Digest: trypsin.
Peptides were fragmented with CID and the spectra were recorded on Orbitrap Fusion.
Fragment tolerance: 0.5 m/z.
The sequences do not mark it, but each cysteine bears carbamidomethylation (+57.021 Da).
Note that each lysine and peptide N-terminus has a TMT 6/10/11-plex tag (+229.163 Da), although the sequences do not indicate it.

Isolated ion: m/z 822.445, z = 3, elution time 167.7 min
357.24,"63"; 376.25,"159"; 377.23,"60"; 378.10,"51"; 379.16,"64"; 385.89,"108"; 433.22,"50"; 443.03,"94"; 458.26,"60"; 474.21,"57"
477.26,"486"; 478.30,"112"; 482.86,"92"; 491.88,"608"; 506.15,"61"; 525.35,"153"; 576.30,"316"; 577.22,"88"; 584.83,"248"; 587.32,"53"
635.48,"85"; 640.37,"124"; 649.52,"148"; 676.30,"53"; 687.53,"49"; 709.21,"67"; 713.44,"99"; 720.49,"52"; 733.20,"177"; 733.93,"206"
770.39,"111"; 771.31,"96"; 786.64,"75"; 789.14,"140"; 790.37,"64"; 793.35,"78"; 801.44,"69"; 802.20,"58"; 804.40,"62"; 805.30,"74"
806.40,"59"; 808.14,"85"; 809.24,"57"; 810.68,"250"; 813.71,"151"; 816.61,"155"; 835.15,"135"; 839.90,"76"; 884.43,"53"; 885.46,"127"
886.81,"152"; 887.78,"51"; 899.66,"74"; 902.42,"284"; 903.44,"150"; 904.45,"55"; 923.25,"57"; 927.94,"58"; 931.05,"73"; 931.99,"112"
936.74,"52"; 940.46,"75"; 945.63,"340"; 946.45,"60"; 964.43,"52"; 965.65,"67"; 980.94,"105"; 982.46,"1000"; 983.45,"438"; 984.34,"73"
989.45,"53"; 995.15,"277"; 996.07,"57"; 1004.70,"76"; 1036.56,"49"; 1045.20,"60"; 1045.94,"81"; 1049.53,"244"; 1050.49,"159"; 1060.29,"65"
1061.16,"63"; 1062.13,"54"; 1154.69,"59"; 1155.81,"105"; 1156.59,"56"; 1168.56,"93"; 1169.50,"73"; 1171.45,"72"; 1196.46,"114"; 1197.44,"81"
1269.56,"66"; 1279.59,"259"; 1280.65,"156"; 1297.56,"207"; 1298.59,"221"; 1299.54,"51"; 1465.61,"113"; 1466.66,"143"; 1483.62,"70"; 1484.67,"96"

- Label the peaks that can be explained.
  376.25: y1 +K
477.26: y2 +T
576.30: y3 +V
713.44: y4 +H
357.24: y4²⁺
770.39: y5 +G
385.89: y5²⁺
885.46: y6 +D
982.46: y7 +P
491.88: y7²⁺
1168.56: y8 +W
584.83: y8²⁺
1269.56: y9 +T
635.48: y9²⁺
1004.70: y15²⁺
458.26: b2 +LD
587.32: b3 +E
902.42: b6 +TTL
1049.53: b7 +F
525.35: b7²⁺
1196.46: b8 +F
1297.56: b9 +T
649.52: b9²⁺
1483.62: b10 +W
945.63: b14²⁺
995.15: b15²⁺ +V
1045.94: b16²⁺ +T
964.43: y7-H2O
884.43: b6-H2O
1279.59: b9-H2O
640.37: b9-H2O²⁺
816.61: p-H2O³⁺
478.30: y2 13C
577.22: y3 13C
903.44: b6 13C
983.45: y7 13C
1050.49: b7 13C
1169.50: y8 13C
1197.44: b8 13C
1280.65: b9-H2O 13C

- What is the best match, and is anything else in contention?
  LDETTLFFTWPDGHVTK
Estimated probability: 99%
Other contenders: none close

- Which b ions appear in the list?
  b2, b3, b6, b7, b8, b9, b10, b14, b15 and b16.

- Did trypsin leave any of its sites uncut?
  Zero.

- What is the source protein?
  Trimethyllysine dioxygenase, mitochondrial (TMLHE, Q9NVH6), residues 111 to 127.

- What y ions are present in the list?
  y1, y2, y3, y4, y5, y6, y7, y8, y9 and y15.